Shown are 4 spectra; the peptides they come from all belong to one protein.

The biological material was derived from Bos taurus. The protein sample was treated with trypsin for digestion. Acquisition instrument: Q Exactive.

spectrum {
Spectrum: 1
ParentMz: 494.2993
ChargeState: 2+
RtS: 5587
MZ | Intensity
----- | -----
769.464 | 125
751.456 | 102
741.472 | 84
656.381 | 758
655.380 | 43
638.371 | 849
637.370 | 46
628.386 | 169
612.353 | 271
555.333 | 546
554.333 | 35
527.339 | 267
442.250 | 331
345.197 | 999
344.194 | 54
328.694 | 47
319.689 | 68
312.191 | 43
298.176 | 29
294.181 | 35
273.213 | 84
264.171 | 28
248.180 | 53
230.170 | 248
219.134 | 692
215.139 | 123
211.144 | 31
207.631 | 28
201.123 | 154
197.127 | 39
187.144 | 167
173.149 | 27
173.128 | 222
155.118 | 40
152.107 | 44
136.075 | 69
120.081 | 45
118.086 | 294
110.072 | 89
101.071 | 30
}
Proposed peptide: [+229.1629]-DPLTITV
Probability: 0.99
Peak assignments: y1 = 118.086, y2 = 219.134, b1 = 345.197, b2 = 442.250, b3 = 555.333, b4 = 656.381, b5 = 769.464, y2-H2O = 201.123, b4-H2O = 638.371, b5-H2O = 751.456, a3 = 527.339, a4 = 628.386, a5 = 741.472, LT-CO internal = 187.144, LT-H2O internal = 197.127, PL internal = 211.144, LT internal = 215.139, PLT-H2O internal = 294.181, PLT internal = 312.191, whole tag = 230.170

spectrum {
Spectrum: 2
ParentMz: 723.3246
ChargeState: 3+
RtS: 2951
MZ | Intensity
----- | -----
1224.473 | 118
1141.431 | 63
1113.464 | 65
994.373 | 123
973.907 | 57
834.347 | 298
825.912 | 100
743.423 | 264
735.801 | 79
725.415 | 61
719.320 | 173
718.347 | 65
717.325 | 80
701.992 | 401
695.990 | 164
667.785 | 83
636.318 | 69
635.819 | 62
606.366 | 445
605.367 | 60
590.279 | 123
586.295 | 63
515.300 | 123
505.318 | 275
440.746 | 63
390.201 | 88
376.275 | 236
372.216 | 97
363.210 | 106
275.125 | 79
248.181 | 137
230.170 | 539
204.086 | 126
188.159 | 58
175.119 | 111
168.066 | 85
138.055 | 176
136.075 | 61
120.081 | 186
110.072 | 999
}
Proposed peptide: [+229.1629]-C[+57.0215]AEEN[+0.9840]C[+57.0215]FM[+15.9949]HHTEK[+229.1629]
Probability: 0.98
Peak assignments: y1 = 376.275, y2 = 505.318, y3 = 606.366, y4 = 743.423, y4++ = 372.216, y5++ = 440.746, b1 = 390.201, b3 = 590.279, b4 = 719.320, b5 = 834.347, b6 = 994.373, y4-H2O = 725.415, y4-H2O++ = 363.210, precursor-CH4SO+++ = 701.992, precursor-H2O+++ = 717.325, HH internal = 275.125, immonium H = 110.072, immonium F = 120.081, whole tag = 230.170

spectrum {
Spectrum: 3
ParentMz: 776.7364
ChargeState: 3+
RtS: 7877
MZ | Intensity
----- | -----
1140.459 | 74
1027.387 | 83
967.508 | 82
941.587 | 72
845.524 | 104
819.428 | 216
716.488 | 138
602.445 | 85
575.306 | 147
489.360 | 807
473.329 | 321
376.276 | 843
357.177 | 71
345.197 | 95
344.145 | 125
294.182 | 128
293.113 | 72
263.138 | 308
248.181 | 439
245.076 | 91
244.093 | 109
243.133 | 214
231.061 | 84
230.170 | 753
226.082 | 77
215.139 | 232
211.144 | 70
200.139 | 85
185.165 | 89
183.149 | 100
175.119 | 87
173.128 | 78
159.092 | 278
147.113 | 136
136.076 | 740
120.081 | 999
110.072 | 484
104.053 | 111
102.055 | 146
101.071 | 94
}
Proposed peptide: LEDDFDEYIMVIENIIK[+229.1629]
Probability: 0.99
Peak assignments: y1 = 376.276, y2 = 489.360, y3 = 602.445, y4 = 716.488, y5 = 845.524, b2 = 243.133, b8 = 1027.387, b9 = 1140.459, y6-NH3 = 941.587, a2 = 215.139, EN-H2O internal = 226.082, DD internal = 231.061, EN internal = 244.093, ED internal = 245.076, EY internal = 293.113, IEN internal = 357.177, immonium E = 102.055, immonium M = 104.053, immonium F = 120.081, immonium Y = 136.076, whole tag = 230.170

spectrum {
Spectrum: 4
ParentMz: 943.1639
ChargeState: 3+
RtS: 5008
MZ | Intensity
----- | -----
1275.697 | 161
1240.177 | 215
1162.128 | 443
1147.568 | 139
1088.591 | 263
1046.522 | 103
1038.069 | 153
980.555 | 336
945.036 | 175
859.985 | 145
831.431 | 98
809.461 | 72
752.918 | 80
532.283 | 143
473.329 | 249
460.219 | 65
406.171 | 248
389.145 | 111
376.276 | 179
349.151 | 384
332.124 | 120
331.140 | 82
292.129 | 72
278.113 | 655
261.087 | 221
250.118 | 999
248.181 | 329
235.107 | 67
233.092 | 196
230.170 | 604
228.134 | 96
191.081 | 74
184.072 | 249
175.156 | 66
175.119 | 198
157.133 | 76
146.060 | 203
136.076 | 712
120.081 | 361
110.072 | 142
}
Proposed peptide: NYAGVFTDAGLTLK[+229.1629]TSQGLETQQR
Probability: 0.99
Peak assignments: y1 = 175.119, y4 = 532.283, y7 = 831.431, y9 = 1046.522, y10 = 1147.568, y11++ = 752.918, y12++ = 809.461, y13++ = 859.985, y15++ = 945.036, y16++ = 980.555, y17++ = 1038.069, y18++ = 1088.591, y19++ = 1162.128, y21++ = 1240.177, y22++ = 1275.697, b2 = 278.113, b3 = 349.151, b4 = 406.171, b2-NH3 = 261.087, b3-H2O = 331.140, b3-NH3 = 332.124, b4-NH3 = 389.145, a2 = 250.118, AGV internal = 228.134, YA internal = 235.107, YAG internal = 292.129, immonium F = 120.081, immonium Y = 136.076, whole tag = 230.170

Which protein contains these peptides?
Complement C3 (C3, Q2UVX4).